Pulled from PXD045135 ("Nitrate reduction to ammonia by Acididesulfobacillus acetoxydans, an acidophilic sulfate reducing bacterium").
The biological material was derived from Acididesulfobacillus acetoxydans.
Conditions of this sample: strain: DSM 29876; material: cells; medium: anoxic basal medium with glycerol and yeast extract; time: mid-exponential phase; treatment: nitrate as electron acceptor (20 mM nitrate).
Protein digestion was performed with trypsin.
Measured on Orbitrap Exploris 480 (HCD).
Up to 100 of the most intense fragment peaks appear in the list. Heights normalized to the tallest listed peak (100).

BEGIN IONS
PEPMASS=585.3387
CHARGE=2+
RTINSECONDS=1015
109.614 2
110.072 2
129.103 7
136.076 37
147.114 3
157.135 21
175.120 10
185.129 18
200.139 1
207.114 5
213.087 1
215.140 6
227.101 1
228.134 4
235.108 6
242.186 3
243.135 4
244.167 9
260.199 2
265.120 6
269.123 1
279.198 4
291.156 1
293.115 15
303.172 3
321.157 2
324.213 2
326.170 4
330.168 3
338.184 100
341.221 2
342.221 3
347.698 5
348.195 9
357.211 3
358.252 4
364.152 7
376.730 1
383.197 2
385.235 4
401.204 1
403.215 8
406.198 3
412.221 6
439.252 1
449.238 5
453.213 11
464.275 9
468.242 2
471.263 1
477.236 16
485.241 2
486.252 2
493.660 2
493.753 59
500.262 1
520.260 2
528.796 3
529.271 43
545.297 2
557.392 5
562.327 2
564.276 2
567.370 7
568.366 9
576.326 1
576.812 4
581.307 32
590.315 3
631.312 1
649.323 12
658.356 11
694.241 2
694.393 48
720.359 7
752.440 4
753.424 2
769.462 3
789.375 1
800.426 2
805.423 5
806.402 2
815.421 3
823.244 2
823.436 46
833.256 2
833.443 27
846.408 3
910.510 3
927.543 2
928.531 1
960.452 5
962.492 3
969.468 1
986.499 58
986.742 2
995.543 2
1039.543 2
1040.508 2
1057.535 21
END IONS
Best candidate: IESAPDLLRR (90%)
Chemical formula: C50H88N16O16
Monoisotopic mass: 1168.6564 Da
Matched intensity: 7%
Species: Acididesulfobacillus acetoxydans
Order not fixed by the main ion series: P5-D6, L7-R9
Labelled peaks:
* 175.120 = y1
* 215.140 = a2
* 243.135 = b2
* 330.168 = b3
* 376.730 = y6-NH3++
* 383.197 = b4-H2O
* 385.235 = y6++
* 401.204 = b4
* 464.275 = y8++
* 528.796 = y9++
* 557.392 = y4
* 576.326 = parent-H2O++
* 752.440 = y6-NH3
* 769.462 = y6
* 910.510 = y8-NH3
* 927.543 = y8
Probably mixed in: LAYEIKDYR/2 at m/z 585.81, with b2 185.129, y2 338.184, b3 348.195, y3 453.213, b4 477.236, y4 581.307, y5 694.393, y6 823.436, b7 833.443, y7 986.499, y8 1057.535